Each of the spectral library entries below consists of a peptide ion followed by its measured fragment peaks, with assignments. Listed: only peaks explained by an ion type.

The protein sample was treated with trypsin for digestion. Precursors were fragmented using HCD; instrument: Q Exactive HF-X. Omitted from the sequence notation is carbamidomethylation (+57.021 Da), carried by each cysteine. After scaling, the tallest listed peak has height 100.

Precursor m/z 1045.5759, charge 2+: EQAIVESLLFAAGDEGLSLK
120.0829	22	imm(F)
147.1154	16	y1
229.1224	13	int VE
240.1025	34	b2-H2O
258.1118	32	b2
311.1395	59	b3-H2O
329.1502	67	b3
347.2350	26	y3
414.2422	13	a4
424.2240	39	b4-H2O
442.2375	42	b4
517.3459	22	y5
523.2989	30	b5-H2O
524.2848	11	b5-NH3
541.3072	12	b5
646.3902	25	y6
652.3484	13	b6-H2O
757.3864	19	b7
818.4356	67	y8
870.4770	27	b8
889.4784	64	y9
960.5107	63	y10
983.5538	16	b9
1107.5844	100	y11
1220.6726	80	y12
1420.7898	33	y14
1549.8309	27	y15
1550.8309	30	y15 M+1
1648.9014	39	y16
Confidence in the match: probable

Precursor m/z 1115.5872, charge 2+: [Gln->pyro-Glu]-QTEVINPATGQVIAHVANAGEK
129.1044	3	y1-H2O
147.1148	5	y1
212.1059	3	int NP
228.1372	3	int IN
229.1209	3	int EV
270.1494	3	int PAT
283.1440	4	int NPA
324.1226	4	b3-H2O
327.2083	5	int VIN
333.1814	9	y3
342.1347	28	b3
384.1928	4	int NPAT
404.2201	7	y4
413.2091	33	a4
423.1945	5	b4-H2O
441.2043	100	b4
455.2336	5	int PATGQ
518.2642	9	y5
526.2960	8	a5
536.2811	2	b5-H2O
554.2913	45	b5
589.3029	17	y6
668.3354	11	b6
688.3734	10	y7
697.8834	3	y14++
765.3898	5	b7
772.9222	4	y16-H2O++
781.9292	57	y16++
819.3972	3	b8-NH3
825.4329	16	y8
830.4406	6	y17-NH3++
836.4330	2	b8
838.9512	28	y17++
895.4951	12	y18++
896.4723	19	y9
945.0328	5	y19++
1009.5567	17	y10
1106.5876	6	p-H2O++
1107.0834	14	p-NH3++
1108.6267	9	y11
1221.6354	4	b12
1236.6860	4	y12
1293.7104	20	y13
1394.7544	18	y14
1465.7964	4	y15
1542.8127	3	b15
1545.8151	3	y16-NH3
1562.8511	44	y16
1641.8699	3	b16
1659.8656	4	y17-NH3
1676.8916	16	y17
Confidence in the match: probable